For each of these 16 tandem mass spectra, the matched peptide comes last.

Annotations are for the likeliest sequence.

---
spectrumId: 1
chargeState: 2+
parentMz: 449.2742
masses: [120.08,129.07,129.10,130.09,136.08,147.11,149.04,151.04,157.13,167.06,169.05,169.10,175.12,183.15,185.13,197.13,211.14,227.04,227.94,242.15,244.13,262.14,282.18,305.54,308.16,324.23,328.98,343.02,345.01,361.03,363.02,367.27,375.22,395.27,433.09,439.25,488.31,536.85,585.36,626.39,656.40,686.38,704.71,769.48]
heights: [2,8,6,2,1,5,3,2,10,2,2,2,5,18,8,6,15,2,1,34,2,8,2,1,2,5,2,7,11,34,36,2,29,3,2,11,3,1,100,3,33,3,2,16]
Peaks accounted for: 147.11 y1, 262.14 y2, 375.22 y3, 488.31 y4, 585.36 y5, 656.40 y6, 769.48 y7, 129.07 b2, 242.15 b3, 129.10 y1-18, 130.09 y1-17, 244.13 y2-18, 157.13 internal-AL-28, 169.10 internal-AP, 183.15 internal-PI-28, 185.13 internal-AL, 211.14 internal-PI, 282.18 internal-LAP, 324.23 internal-PIL, 395.27 internal-LAPI
Suggested sequence: GALAPILDK
Probability: 0.99
PTMs: none | Calculated mass: 896.5331 Da | Error: +0.8 ppm | Matched intensity: 68% | Backbone bonds with an ion: 7 of 8 | Measured neutral mass: 896.534 Da

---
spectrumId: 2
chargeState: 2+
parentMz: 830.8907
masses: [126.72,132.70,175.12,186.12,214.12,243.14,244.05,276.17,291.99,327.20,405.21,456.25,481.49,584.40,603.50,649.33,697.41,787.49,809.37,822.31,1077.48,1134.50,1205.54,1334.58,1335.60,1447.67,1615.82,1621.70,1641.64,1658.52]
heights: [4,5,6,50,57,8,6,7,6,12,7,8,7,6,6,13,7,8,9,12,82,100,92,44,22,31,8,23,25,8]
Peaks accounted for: 175.12 y1, 276.17 y2, 405.21 y3, 649.33 y5, 809.37 y6, 1077.48 y9, 1134.50 y10, 1205.54 y11, 1334.58 y12, 1447.67 y13, 214.12 b2, 327.20 b3, 456.25 b4, 186.12 a2, 243.14 internal-IE
Suggested sequence: NVIEAGPGNC(cam)PFETR
Probability: 0.99
PTMs: carbamidomethylation on C10 | Calculated mass: 1659.7675 Da | Error: -0.4 ppm | Matched intensity: 77% | Backbone bonds with an ion: 10 of 14 | Measured neutral mass: 1659.767 Da

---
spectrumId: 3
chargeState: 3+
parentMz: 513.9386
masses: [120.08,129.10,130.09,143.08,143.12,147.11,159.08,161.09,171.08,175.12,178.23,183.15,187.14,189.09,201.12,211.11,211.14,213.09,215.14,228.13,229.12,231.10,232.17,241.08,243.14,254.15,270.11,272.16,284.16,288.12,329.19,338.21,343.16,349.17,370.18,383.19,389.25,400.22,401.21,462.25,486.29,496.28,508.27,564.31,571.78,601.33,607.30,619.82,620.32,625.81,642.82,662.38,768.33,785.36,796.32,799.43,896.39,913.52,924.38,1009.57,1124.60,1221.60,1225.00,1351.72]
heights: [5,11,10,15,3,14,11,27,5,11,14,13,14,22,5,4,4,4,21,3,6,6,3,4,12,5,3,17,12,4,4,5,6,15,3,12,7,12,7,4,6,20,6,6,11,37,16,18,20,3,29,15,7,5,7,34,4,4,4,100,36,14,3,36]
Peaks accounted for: 147.11 y1, 349.17 y3, 662.38 y6, 799.43 y7, 400.22 y7(2+), 1009.57 y9, 1124.60 y10, 619.82 y11(2+), 1351.72 y12, 189.09 b2, 129.10 y1-18, 130.09 y1-17, 496.28 y9-18(2+), 1221.60 y11-17, 171.08 b2-18, 284.16 b3-18, 161.09 a2, 183.15 internal-PI-28, 187.14 internal-TL-28, 201.12 internal-VT, 211.14 internal-PI, 213.09 internal-DP, 215.14 internal-TL, 228.13 internal-LN, 343.16 internal-LND
Suggested sequence: STLNDPIHVTISDK
Probability: 0.99
PTMs: none | Calculated mass: 1538.7940 Da | Error: -0.0 ppm | Matched intensity: 59% | Backbone bonds with an ion: 8 of 13 | Measured neutral mass: 1538.794 Da

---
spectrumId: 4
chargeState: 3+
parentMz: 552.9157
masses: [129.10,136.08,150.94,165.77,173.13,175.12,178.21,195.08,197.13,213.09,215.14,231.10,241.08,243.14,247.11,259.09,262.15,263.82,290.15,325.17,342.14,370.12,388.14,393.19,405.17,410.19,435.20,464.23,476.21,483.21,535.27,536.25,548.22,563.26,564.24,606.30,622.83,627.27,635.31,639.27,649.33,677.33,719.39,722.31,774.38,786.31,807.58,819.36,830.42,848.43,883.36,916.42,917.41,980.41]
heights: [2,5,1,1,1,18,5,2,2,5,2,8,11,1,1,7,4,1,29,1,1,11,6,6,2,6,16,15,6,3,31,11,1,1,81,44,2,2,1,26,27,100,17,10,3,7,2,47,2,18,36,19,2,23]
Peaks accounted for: 175.12 y1, 290.15 y2, 405.17 y3, 476.21 y4, 639.27 y5, 786.31 y6, 883.36 y7, 980.41 y8, 435.20 b3, 564.24 b4, 677.33 b5, 774.38 b6, 722.31 y6-64, 819.36 y7-64, 916.42 y8-64, 536.25 a4, 649.33 a5, 215.14 internal-EL-28, 243.14 internal-EL, 136.08 immonium Y
Suggested sequence: RYDELPPM(ox)YADDR
Probability: 0.99
PTMs: oxidation on M8 | Calculated mass: 1655.7250 Da | Error: +0.2 ppm | Matched intensity: 68% | Backbone bonds with an ion: 10 of 12 | Measured neutral mass: 1655.725 Da

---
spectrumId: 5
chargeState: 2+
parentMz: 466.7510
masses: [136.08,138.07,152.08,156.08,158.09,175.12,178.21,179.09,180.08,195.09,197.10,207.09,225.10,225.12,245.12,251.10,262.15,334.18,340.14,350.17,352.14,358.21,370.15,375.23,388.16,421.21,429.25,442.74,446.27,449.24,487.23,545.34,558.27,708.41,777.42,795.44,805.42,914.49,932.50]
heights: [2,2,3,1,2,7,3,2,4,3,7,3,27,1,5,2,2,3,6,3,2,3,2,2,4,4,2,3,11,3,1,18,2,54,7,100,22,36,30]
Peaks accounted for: 175.12 y1, 262.15 y2, 375.23 y3, 446.27 y4, 545.34 y5, 708.41 y6, 795.44 y7, 225.10 b2, 388.16 b3, 487.23 b4, 558.27 b5, 158.09 y1-17, 245.12 y2-17, 358.21 y3-17, 429.25 y4-17, 777.42 y7-18, 207.09 b2-18, 370.15 b3-18, 197.10 a2, 932.50 prec, 251.10 internal-SY, 334.18 internal-YVA, 350.17 internal-SYV, 421.21 internal-SYVA, 136.08 immonium Y
Suggested sequence: HSYVAISR
Probability: 0.99
PTMs: none | Calculated mass: 931.4876 Da | Error: -0.1 ppm | Matched intensity: 77% | Backbone bonds with an ion: 7 of 7 | Measured neutral mass: 931.487 Da

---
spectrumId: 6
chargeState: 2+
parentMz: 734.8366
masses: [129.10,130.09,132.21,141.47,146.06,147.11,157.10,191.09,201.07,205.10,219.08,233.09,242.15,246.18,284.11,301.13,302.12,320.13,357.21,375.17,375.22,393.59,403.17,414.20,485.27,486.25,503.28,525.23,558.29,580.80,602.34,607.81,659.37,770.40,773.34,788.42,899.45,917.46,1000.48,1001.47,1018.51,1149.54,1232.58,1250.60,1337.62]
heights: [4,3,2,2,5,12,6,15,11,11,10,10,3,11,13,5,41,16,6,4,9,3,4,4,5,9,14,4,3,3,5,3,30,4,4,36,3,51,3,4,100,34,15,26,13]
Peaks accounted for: 147.11 y1, 246.18 y2, 375.22 y3, 503.28 y4, 602.34 y5, 659.37 y6, 788.42 y7, 917.46 y8, 1018.51 y9, 1149.54 y10, 1250.60 y11, 1337.62 y12, 219.08 b2, 320.13 b3, 129.10 y1-18, 130.09 y1-17, 357.21 y3-18, 485.27 y4-18, 486.25 y4-17, 770.40 y7-18, 899.45 y8-18, 1001.47 y9-17, 1232.58 y11-18, 201.07 b2-18, 302.12 b3-18, 191.09 a2, 157.10 internal-GV, 205.10 internal-TM-28, 233.09 internal-TM, 414.20 internal-EGVQ
Suggested sequence: MSTMTEEGVQEVK
Probability: 0.99
PTMs: none | Calculated mass: 1467.6585 Da | Error: +0.1 ppm | Matched intensity: 89% | Backbone bonds with an ion: 12 of 12 | Measured neutral mass: 1467.659 Da

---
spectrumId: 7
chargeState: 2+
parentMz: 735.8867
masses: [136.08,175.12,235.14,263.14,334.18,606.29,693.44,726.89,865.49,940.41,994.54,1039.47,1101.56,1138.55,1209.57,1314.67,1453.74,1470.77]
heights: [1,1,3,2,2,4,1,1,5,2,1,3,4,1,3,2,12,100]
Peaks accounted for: 175.12 y1, 606.29 y5, 1101.56 y10, 1314.67 y12, 693.44 b6, 865.49 b8, 994.54 b9, 726.89 prec-18(2+), 1470.77 prec
Suggested sequence: RNVPLLGDENSTR
Probability: 0.90
PTMs: none | Calculated mass: 1469.7587 Da | Error: +0.1 ppm | Matched intensity: 81% | Backbone bonds with an ion: 6 of 12 | Measured neutral mass: 1469.759 Da

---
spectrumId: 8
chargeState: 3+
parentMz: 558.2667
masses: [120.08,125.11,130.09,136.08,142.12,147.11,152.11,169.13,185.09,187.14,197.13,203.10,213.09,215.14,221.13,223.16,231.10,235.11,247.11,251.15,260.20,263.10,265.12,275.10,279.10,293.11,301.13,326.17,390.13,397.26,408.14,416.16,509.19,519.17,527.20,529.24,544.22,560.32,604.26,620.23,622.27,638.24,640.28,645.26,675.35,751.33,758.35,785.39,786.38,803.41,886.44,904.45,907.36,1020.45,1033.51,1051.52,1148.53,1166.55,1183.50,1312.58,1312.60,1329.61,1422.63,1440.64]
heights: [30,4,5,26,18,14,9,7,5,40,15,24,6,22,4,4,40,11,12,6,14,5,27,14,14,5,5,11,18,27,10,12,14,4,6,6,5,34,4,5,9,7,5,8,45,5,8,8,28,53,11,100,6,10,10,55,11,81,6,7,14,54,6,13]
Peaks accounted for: 147.11 y1, 260.20 y2, 397.26 y3, 560.32 y4, 675.35 y5, 803.41 y6, 904.45 y7, 1051.52 y8, 1166.55 y9, 1329.61 y10, 215.14 b2, 622.27 b5, 130.09 y1-17, 785.39 y6-18, 786.38 y6-17, 886.44 y7-18, 1033.51 y8-18, 1312.58 y10-17, 1440.64 y11-18, 197.13 b2-18, 326.17 b3-18, 604.26 b5-18, 751.33 b6-18, 187.14 a2, 203.10 internal-TE-28, 213.09 internal-TE-18, 223.16 internal-HI-28, 231.10 internal-TE, 235.11 internal-DF-28, 251.15 internal-HI, 263.10 internal-DF, 265.12 internal-EY-28, 275.10 internal-EY-18, 279.10 internal-YD, 293.11 internal-EY, 301.13 internal-YH, 390.13 internal-EYD-18, 408.14 internal-EYD, 416.16 internal-DYH, 509.19 internal-TEYD, 529.24 internal-DYHI, 544.22 internal-QDYH, 120.08 immonium F, 136.08 immonium Y
Suggested sequence: LTEYDFTQDYHIK
Probability: 0.99
PTMs: none | Calculated mass: 1671.7781 Da | Error: +0.1 ppm | Matched intensity: 86% | Backbone bonds with an ion: 11 of 12 | Measured neutral mass: 1671.778 Da

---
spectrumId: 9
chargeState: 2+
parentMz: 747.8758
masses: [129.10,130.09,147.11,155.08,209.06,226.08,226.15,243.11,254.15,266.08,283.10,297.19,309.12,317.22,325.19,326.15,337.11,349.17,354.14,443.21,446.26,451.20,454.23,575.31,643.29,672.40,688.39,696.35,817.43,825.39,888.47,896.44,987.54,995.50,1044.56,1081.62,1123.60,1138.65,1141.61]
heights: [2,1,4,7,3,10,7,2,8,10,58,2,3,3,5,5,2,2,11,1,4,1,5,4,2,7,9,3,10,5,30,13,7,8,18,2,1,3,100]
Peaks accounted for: 147.11 y1, 317.22 y3, 446.26 y4, 575.31 y5, 688.39 y6, 817.43 y7, 888.47 y8, 987.54 y9, 1044.56 y10, 1141.61 y11, 226.08 b2, 283.10 b3, 354.14 b4, 451.20 b5, 129.10 y1-18, 130.09 y1-17, 1123.60 y11-18, 209.06 b2-17, 266.08 b3-17, 337.11 b4-17, 326.15 a4, 155.08 internal-PG, 243.11 internal-NGA, 254.15 internal-PGV, 325.19 internal-APGV, 443.21 internal-AELE
Suggested sequence: (pyro)-QNGAPGVAELEEAVK
Probability: 0.99
PTMs: cyclisation to pyroglutamate on the N-terminus | Calculated mass: 1493.7362 Da | Error: +0.6 ppm | Matched intensity: 84% | Backbone bonds with an ion: 12 of 14 | Measured neutral mass: 1493.737 Da

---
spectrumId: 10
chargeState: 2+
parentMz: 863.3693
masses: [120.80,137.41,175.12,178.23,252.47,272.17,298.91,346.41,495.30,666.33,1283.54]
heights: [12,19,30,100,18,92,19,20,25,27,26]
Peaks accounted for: 175.12 y1, 272.17 y2, 666.33 y6, 1283.54 y11
Suggested sequence: (pyro)-QIMSDDNC(cam)LDAAHPR
Probability: 0.90
PTMs: cyclisation to pyroglutamate on the N-terminus and carbamidomethylation on C8 | Calculated mass: 1724.7247 Da | Error: -0.4 ppm | Matched intensity: 45% | Backbone bonds with an ion: 4 of 14 | Measured neutral mass: 1724.724 Da

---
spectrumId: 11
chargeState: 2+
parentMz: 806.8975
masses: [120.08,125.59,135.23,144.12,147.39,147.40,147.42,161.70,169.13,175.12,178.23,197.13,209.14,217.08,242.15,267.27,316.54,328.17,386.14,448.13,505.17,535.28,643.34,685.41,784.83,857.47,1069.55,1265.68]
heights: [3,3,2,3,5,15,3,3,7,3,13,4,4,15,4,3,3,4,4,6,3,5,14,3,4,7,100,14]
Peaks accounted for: 175.12 y1, 643.34 y5, 857.47 y7, 1069.55 y9, 535.28 y9(2+), 1265.68 y11, 217.08 b2, 169.13 internal-PV-28, 197.13 internal-PV, 328.17 internal-MPV
Suggested sequence: SEMPVPDLTPLEER
Probability: 0.90
PTMs: none | Calculated mass: 1611.7814 Da | Error: -0.6 ppm | Matched intensity: 67% | Backbone bonds with an ion: 6 of 13 | Measured neutral mass: 1611.780 Da

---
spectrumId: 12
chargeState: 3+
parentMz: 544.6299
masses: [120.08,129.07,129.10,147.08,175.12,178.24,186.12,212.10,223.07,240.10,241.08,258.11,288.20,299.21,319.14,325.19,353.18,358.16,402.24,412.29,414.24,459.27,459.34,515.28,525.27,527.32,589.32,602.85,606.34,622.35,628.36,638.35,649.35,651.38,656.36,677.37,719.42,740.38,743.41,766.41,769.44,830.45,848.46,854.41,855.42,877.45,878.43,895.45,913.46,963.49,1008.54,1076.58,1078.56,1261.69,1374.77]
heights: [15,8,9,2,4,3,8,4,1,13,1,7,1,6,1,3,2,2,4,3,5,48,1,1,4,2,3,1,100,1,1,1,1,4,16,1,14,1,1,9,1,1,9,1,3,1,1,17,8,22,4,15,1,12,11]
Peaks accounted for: 175.12 y1, 288.20 y2, 402.24 y3, 459.27 y4, 606.34 y5, 719.42 y6, 848.46 y7, 963.49 y8, 1076.58 y9, 602.85 y10(2+), 1261.69 y11, 1374.77 y12, 258.11 b2, 913.46 b8, 589.32 y5-17, 830.45 y7-18, 622.35 y11-18(2+), 743.41 y13-17(2+), 240.10 b2-18, 241.08 b2-17, 353.18 b3-18, 651.38 b6-18, 766.41 b7-18, 895.45 b8-18, 1008.54 b9-18, 186.12 internal-GK, 299.21 internal-IGK, 319.14 internal-FGN, 358.16 internal-IDE, 412.29 internal-IGKI, 414.24 internal-GKID, 120.08 immonium F
Suggested sequence: EQIGKIDEIFGNLR
Probability: 0.99
PTMs: none | Calculated mass: 1630.8679 Da | Error: +0.0 ppm | Matched intensity: 84% | Backbone bonds with an ion: 12 of 13 | Measured neutral mass: 1630.868 Da

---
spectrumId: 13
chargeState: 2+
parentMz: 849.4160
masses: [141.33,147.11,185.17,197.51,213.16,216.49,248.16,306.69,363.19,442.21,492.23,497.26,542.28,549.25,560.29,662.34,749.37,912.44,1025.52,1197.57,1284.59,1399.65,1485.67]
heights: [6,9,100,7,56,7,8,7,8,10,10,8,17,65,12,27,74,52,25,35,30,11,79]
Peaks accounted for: 147.11 y1, 248.16 y2, 363.19 y3, 492.23 y4, 549.25 y5, 662.34 y6, 749.37 y7, 912.44 y8, 1025.52 y9, 1197.57 y11, 1284.59 y12, 1485.67 y14, 213.16 b2, 185.17 a2
Suggested sequence: VISNSGDLYSLGEDTK
Probability: 0.99
PTMs: none | Calculated mass: 1696.8156 Da | Error: +1.1 ppm | Matched intensity: 87% | Backbone bonds with an ion: 12 of 15 | Measured neutral mass: 1696.817 Da

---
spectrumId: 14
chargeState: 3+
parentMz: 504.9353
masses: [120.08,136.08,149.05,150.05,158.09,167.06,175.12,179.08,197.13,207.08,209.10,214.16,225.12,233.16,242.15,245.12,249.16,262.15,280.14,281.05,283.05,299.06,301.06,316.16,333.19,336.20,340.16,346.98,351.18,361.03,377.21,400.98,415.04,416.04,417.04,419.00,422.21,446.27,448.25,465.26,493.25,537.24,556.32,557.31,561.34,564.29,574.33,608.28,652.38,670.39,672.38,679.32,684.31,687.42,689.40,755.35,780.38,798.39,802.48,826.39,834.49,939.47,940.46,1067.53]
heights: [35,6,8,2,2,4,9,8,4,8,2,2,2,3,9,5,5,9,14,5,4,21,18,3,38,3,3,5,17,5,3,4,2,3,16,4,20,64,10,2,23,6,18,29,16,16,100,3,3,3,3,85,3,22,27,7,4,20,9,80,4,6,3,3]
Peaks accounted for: 175.12 y1, 262.15 y2, 333.19 y3, 446.27 y4, 574.33 y5, 687.42 y6, 834.49 y7, 280.14 b3, 351.18 b4, 422.21 b5, 493.25 b6, 564.29 b7, 679.32 b8, 340.16 b8(2+), 826.39 b9, 939.47 b10, 1067.53 b11, 158.09 y1-17, 245.12 y2-17, 316.16 y3-17, 556.32 y5-18, 557.31 y5-17, 670.39 y6-17, 465.26 a6, 798.39 a9, 209.10 internal-AH, 214.16 internal-LQ-28, 242.15 internal-LQ, 120.08 immonium F
Suggested sequence: AAHAAAADFLQLASR
Probability: 0.99
PTMs: none | Calculated mass: 1511.7845 Da | Error: -0.3 ppm | Matched intensity: 73% | Backbone bonds with an ion: 12 of 14 | Measured neutral mass: 1511.784 Da

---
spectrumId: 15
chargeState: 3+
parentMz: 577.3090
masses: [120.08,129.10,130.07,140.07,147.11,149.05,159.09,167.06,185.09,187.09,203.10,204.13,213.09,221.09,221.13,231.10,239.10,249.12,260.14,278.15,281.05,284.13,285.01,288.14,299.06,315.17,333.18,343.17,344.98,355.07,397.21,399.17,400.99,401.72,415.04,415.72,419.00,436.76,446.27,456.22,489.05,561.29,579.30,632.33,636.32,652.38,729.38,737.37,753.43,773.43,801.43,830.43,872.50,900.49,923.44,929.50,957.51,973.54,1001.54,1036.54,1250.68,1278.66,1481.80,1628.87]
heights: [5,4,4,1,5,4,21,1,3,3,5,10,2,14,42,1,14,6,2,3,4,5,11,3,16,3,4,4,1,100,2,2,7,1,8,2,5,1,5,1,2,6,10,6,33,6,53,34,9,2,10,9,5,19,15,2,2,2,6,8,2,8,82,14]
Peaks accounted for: 147.11 y1, 204.13 y2, 333.18 y3, 446.27 y4, 561.29 y5, 632.33 y6, 729.38 y7, 830.43 y8, 415.72 y8(2+), 929.50 y9, 1481.80 y14, 1628.87 y15, 249.12 b2, 801.43 b7, 900.49 b8, 1001.54 b9, 129.10 y1-18, 315.17 y3-18, 288.14 b3-18, 221.13 a2, 278.15 a3, 773.43 a7, 872.50 a8, 973.54 a9, 284.13 internal-PAD, 343.17 internal-GER, 397.21 internal-PADL, 120.08 immonium F
Suggested sequence: TFGERPIVTPADLEGK
Probability: 0.99
PTMs: none | Calculated mass: 1728.9046 Da | Error: +0.3 ppm | Matched intensity: 47% | Backbone bonds with an ion: 11 of 15 | Measured neutral mass: 1728.905 Da

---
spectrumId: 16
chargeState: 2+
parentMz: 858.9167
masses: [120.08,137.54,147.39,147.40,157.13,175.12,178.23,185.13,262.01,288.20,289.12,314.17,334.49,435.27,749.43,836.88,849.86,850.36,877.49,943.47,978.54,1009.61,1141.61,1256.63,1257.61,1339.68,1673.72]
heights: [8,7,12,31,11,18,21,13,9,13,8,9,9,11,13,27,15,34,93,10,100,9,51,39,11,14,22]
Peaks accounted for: 175.12 y1, 288.20 y2, 435.27 y3, 749.43 y6, 877.49 y8, 978.54 y9, 1141.61 y10, 1256.63 y11, 185.13 b2, 314.17 b3, 157.13 a2, 120.08 immonium F
Suggested sequence: IAEM(ox)DYTGANSIFLR
Probability: 0.99
PTMs: oxidation on M4 | Calculated mass: 1715.8189 Da | Error: -0.0 ppm | Matched intensity: 61% | Backbone bonds with an ion: 10 of 14 | Measured neutral mass: 1715.819 Da

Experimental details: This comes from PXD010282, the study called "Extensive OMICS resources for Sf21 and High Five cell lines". Species listed for the study: Spodoptera frugiperda and Trichoplusia ni. Proteolytic enzyme: trypsin. The peak lists were processed by MaxQuant, which moves fragments of known charge to their 1+ m/z.